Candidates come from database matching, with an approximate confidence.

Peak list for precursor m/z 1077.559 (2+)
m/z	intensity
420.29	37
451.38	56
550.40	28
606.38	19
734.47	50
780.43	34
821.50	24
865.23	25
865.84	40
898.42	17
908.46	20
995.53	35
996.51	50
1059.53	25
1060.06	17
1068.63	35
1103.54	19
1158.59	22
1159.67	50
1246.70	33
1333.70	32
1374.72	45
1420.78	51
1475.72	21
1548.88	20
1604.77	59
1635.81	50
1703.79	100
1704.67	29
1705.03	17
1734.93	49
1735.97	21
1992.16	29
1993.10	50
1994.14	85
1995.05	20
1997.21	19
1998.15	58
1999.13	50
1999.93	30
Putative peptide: [+304.2071]-DVSQSSSYSQ[+0.9840]TEVK[+304.2071]
Conf.: very likely
Modified residues: a TMTpro tag on the N-terminus, deamidation on Q10 and a TMTpro tag on K14
Elemental formula: C79[13C]14H150N18[15N]4O35
Explained intensity: 66%
Bond coverage: 12 of 13
Residues whose order the peaks leave open: S9-Q10
Fragment matches:
420.29	37	b1
451.38	56	y1
550.40	28	y2
606.38	19	b3
734.47	50	b4
780.43	34	y4
821.50	24	b5
865.23	25	?
865.84	40	?
898.42	17	?
908.46	20	b6
995.53	35	b7
996.51	50	y6
1059.53	25	?
1060.06	17	?
1068.63	35	p-H2O++
1103.54	19	?
1158.59	22	b8
1159.67	50	y7
1246.70	33	y8
1333.70	32	y9
1374.72	45	b10
1420.78	51	y10
1475.72	21	b11
1548.88	20	y11
1604.77	59	b12
1635.81	50	y12
1703.79	100	b13
1704.67	29	b13 13C
1705.03	17	?
1734.93	49	y13
1735.97	21	y13 13C
1992.16	29	?
1993.10	50	?
1994.14	85	?
1995.05	20	?
1997.21	19	?
1998.15	58	?
1999.13	50	?
1999.93	30	?

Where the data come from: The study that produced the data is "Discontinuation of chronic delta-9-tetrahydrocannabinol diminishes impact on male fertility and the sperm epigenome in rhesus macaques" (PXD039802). This one is from Macaca mulatta. Recorded for this sample: run type: fraction series; material: seminal fluid; mixed conditions: pre-THC, moderate THC, heavy THC and post-discontinuation samples plus pooled reference. Digested with trypsin. Measurements were performed with Orbitrap Fusion as the instrument. The fragment scans are low resolution (about ±0.5 m/z).